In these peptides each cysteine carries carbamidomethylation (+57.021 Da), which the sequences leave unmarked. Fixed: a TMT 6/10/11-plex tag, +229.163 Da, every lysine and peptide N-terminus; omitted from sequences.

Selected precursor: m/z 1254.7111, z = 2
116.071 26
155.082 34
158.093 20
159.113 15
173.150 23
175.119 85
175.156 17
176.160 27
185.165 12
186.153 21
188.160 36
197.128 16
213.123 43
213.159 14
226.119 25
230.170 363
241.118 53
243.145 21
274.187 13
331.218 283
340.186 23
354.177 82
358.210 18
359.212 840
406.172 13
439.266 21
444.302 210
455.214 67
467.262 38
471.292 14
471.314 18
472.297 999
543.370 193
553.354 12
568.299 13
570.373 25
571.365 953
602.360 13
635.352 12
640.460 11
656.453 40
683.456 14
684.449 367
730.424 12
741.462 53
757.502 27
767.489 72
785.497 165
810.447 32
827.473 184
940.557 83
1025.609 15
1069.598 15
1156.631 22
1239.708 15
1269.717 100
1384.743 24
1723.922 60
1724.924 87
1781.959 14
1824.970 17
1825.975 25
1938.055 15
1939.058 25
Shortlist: {"ELVITPE[Methyl]VDLSEIPGAQISVR": "strong, 90%"}
Mods: methylation on E7; Elemental formula: C109[13C]4H191N26[15N]O36; Monoisotopic mass: 2507.4050 Da; Error: +1.1 ppm; Matched intensity: 93%; Cleavages seen: 16 of 20
Fragment assignments: 175.119 (y1) | 274.187 (y2) | 602.360 (y5) | 730.424 (y7) | 827.473 (y8) | 940.557 (y9) | 1069.598 (y10) | 1156.631 (y11) | 1269.717 (y12) | 1384.743 (y13) | 1723.922 (y16) | 1824.970 (y17) | 1938.055 (y18) | 359.212 (b1) | 472.297 (b2) | 571.365 (b3) | 684.449 (b4) | 785.497 (b5) | 1025.609 (b7) | 1239.708 (b9) | 158.093 (y1-NH3) | 810.447 (y8-NH3) | 553.354 (b3-H2O) | 767.489 (b5-H2O) | 331.218 (a1) | 444.302 (a2) | 543.370 (a3) | 656.453 (a4) | 757.502 (a5) | 155.082 (int(PG)) | 185.165 (int(LV-CO)) | 213.123 (int(PE[Methyl]-CO)) | 213.159 (int(LV)) | 226.119 (int(PGA)) | 241.118 (int(PE[Methyl])) | 340.186 (int(PE[Methyl]V)) | 354.177 (int(PGAQ)) | 455.214 (int(PE[Methyl]VD)) | 467.262 (int(PGAQI)) | 568.299 (int(PE[Methyl]VDL)) | 230.170 (tag ion) | 1724.924 (y16 isotope) | 1825.975 (y17 isotope) | 1939.058 (y18 isotope)

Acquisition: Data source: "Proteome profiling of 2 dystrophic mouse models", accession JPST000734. Organism of origin: Mus musculus. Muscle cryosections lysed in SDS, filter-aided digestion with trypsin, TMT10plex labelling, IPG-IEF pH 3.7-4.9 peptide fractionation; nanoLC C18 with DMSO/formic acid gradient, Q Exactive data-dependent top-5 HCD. The sample: strain: C57BL/6 background; material: tibialis anterior muscle; health: mixed: healthy and Duchenne muscular dystrophy models; time: 16 weeks of age; multiplexed genotypes: wild type, mdx, mdx52 (3 mice each); fraction: IEF fraction 20. Cleavage enzyme: trypsin. Acquired on Q Exactive with HCD.